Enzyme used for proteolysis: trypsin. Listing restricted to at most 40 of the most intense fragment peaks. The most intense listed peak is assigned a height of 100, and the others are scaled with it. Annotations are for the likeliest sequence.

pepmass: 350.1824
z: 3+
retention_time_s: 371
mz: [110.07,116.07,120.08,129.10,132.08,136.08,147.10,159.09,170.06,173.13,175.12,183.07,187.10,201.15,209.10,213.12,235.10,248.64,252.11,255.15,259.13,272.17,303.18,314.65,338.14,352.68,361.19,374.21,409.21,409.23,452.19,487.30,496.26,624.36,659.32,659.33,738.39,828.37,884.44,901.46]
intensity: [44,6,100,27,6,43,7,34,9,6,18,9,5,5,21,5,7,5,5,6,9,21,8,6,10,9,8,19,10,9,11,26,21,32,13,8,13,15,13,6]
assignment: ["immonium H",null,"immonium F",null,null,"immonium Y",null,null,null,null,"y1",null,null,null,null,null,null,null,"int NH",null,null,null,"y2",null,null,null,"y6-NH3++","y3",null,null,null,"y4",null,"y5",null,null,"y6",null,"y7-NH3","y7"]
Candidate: FYNHLAQR
Conf.: 99%
Next best: none in contention
Molecular formula: C48H69N15O12
Monoisotopic mass: 1047.5250 Da
Share of listed intensity explained: 53%
Backbone bonds with an ion: 7 of 7
Likely also present: AHENVWYSHPR/4 at m/z 349.67, with b2 at 209.10 | y2 at 272.17 | b3 at 338.14 | y3 at 409.23 | b4 at 452.19 | y4 at 496.26 | y5 at 659.32